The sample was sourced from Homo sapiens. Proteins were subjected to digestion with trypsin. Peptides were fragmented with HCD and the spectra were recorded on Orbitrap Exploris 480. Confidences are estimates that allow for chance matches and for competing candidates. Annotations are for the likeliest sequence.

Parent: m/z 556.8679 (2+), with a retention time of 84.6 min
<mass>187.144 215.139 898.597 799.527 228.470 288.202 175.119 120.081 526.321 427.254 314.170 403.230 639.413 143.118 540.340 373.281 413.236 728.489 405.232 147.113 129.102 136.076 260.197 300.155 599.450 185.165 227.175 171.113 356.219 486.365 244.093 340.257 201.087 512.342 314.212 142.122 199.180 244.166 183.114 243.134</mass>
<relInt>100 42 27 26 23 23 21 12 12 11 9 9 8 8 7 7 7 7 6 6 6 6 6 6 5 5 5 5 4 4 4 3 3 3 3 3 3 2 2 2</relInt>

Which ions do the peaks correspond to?
y1 (147.113), y2 (260.197), y3 (373.281), y4 (486.365), y5 (599.450), y6 (728.489), y7 (799.527), y8 (898.597), b2 (215.139), y1-H2O (129.102), a2 (187.144), internal-VA-CO (143.118), internal-VA (171.113), internal-LL-CO (199.180), internal-AE (201.087), internal-LL (227.175), internal-EL (243.134), internal-VAE (300.155), internal-AEL (314.170), internal-LLI (340.257), internal-ELL (356.219), internal-LVAE (413.236), internal-AELL (427.254)

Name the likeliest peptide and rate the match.
TLVAELLILK
Certainty: confident

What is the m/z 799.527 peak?
You are looking at y7 at m/z 799.527, which corresponds to the last 7 residues (AELLILK), charge 1+.

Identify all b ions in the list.
b2.

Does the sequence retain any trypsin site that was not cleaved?
None present.